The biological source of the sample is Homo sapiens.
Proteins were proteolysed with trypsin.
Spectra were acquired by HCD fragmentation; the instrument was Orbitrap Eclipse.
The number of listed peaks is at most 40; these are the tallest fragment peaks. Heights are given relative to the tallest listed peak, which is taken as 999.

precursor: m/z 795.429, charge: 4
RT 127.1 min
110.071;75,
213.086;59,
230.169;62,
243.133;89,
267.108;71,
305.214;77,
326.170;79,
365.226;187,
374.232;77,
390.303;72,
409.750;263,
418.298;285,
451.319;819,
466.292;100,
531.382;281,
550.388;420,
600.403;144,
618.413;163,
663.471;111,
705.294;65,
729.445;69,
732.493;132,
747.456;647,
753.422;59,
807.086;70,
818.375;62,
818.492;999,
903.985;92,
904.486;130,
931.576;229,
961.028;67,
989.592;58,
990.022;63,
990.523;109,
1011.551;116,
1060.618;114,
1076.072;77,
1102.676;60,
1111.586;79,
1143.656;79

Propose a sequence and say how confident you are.
(tmtpro)-ILSEALETLATEHHELEQS(ph)LVK(tmtpro)
Match probability: 0.99

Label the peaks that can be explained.
H immonium (110.071), LE internal (243.133), EH internal (267.108), tag ion (305.214), a1+ (390.303), b1+ (418.298), y1+ (451.319), b2+ (531.382), y2+ (550.388), b3-H2O+ (600.403), b3+ (618.413), y3+ (663.471), b4-H2O+ (729.445), y4-H3PO4+ (732.493), b4+ (747.456), y10-H3PO4++ (753.422), b5+ (818.492), y13-H3PO4++ (903.985), y13-H3PO4++ 13C (904.486), b6+ (931.576), y6-H3PO4+ (989.592), b15++ (990.022), b15++ 13C (990.523), b7+ (1060.618), y7-H3PO4+ (1102.676), b8-H2O+ (1143.656)

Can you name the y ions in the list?
y1, y2 and y3.

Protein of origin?
Oxysterol-binding protein-related protein 1 (OSBPL1A, Q9BXW6), residues 442 to 463.

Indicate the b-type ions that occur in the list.
b1, b2, b3, b4, b5, b6, b7 and b15.

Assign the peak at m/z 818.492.
The signal at m/z 818.492 is annotated b5+: the first 5 residues (ILSEA), charge 1+.